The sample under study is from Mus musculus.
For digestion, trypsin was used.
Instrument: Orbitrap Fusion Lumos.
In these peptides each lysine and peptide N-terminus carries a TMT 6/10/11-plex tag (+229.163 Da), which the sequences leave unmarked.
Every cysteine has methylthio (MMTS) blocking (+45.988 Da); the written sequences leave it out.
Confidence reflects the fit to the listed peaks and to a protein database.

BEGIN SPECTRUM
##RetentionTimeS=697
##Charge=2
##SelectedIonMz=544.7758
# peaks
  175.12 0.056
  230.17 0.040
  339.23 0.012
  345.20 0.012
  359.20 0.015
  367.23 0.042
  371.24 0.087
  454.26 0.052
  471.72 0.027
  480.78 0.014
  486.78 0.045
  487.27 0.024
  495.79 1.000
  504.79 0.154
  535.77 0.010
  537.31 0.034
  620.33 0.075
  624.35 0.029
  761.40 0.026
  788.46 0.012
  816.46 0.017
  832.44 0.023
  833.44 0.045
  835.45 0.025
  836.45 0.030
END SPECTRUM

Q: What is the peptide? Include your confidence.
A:
1. HSPS(+79.97)PVR: 98%

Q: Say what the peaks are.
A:
* 175.12 = y1
* 371.24 = y3
* 367.23 = b1
* 454.26 = b2
* 537.31 = y5-H3PO4
* 624.35 = y6-H3PO4
* 620.33 = b4-H3PO4
* 359.20 = b5-H3PO4^2+
* 816.46 = b6-H3PO4
* 339.23 = a1
* 495.79 = prec-H3PO4^2+
* 535.77 = prec-H2O^2+
* 230.17 = whole tag

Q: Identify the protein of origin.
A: Titin (Ttn, A2ASS6), residues 287 to 293.

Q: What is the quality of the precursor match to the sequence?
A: With a calculated m/z of 544.7762, the error comes to -0.7 ppm.

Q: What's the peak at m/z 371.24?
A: Peak m/z 371.24 -> y3: the last 3 residues (PVR), charge 1+.